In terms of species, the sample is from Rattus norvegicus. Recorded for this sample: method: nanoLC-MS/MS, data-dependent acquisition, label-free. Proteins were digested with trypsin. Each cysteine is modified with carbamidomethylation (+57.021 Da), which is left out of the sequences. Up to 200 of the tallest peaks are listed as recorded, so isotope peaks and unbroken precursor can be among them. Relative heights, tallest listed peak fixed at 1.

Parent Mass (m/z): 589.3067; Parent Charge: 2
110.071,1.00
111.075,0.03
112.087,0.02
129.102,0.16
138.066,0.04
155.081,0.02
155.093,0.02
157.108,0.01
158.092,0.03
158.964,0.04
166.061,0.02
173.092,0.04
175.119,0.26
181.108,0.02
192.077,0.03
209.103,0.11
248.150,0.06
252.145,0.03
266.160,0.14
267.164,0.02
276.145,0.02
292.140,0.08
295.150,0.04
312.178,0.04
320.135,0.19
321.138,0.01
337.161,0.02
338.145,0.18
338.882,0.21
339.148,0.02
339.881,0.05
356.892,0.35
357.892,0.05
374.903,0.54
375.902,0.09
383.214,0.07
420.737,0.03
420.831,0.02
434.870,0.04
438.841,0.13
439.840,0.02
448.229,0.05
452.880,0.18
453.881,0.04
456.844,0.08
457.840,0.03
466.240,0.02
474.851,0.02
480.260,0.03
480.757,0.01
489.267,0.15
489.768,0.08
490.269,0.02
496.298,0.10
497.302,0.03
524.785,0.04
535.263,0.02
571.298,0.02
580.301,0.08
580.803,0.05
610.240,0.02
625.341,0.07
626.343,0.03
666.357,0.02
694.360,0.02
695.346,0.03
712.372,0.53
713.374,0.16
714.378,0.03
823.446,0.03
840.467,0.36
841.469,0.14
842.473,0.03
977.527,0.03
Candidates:
* EAHKSEIAHR | very strong
PTMs: none; Formula: C49H80N18O16; Share of listed intensity explained: 64%; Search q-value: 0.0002; Protein match: Albumin (Alb, P02770); Location: 25-34; Order taken from the database: none
Ion assignments: 110.071 = imm H; 111.075 = imm H isotope; 112.087 = imm R-NH3; 157.108 = y(1)-H2O; 158.092 = y(1)-NH3; 173.092 = a(2); 175.119 = y(1); 181.108 = AH-CO internal; 209.103 = AH internal; 266.160 = HK internal; 267.164 = HK internal isotope; 295.150 = y(2)-NH3; 312.178 = y(2); 320.135 = b(3)-H2O; 321.138 = b(3)-H2O isotope; 338.145 = b(3); 339.148 = b(3) isotope; 383.214 = y(3); 420.737 = y(7)++; 448.229 = b(4)-H2O; 466.240 = b(4); 480.260 = y(8)-H2O++; 480.757 = y(8)-H2O++ isotope; 489.267 = y(8)++; 489.768 = y(8)++ isotope; 490.269 = y(8)++ 2nd isotope; 496.298 = y(4); 497.302 = y(4) isotope; 524.785 = y(9)++; 535.263 = b(5)-H2O; 580.301 = p-H2O++; 580.803 = p-H2O++ isotope; 625.341 = y(5); 626.343 = y(5) isotope; 694.360 = y(6)-H2O; 695.346 = y(6)-NH3; 712.372 = y(6); 713.374 = y(6) isotope; 714.378 = y(6) 2nd isotope; 823.446 = y(7)-NH3; 840.467 = y(7); 841.469 = y(7) isotope; 842.473 = y(7) 2nd isotope; 977.527 = y(8)